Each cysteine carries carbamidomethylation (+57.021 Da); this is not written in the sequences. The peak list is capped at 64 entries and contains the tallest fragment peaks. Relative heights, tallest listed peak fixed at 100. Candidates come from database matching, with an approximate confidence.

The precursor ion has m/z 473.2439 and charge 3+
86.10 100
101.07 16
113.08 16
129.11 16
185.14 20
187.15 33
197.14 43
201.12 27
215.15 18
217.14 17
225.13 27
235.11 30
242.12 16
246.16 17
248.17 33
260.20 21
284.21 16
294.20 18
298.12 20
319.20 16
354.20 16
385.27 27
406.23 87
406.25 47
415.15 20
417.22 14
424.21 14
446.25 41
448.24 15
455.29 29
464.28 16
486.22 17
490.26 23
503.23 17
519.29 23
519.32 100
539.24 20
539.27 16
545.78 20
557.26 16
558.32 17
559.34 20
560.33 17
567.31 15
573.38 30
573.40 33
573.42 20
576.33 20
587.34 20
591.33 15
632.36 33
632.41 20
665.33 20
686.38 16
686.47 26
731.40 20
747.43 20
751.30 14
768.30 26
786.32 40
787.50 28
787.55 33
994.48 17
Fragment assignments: {"y2": 248.17, "y3": 319.20, "y4": 406.23, "y5": 519.32, "y6": 632.41, "y7": 747.43, "b4": 486.22, "b5": 557.26, "b7": 786.32, "b5-H2O": 539.24, "b7-H2O": 768.30, "b9-H2O": 994.48}
Shortlist:
1. ELENANDLLSATK | 99%
Monoisotopic mass: 1416.7096 Da | Matched intensity: 25% | Bonds covered: 8 of 12 | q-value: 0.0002 | From protein: Nucleoprotein TPR (TPR, P12270) | Residues: 352-364 | Protein's organism: Homo sapiens | Neutral mass: 1416.710 Da

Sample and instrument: The material is from Homo sapiens. Sample details: strain: induced pluripotent stem cell line 606A1, passage 46; material: cell lysate. Proteolytic enzyme: trypsin. These spectra were measured on TripleTOF 5600.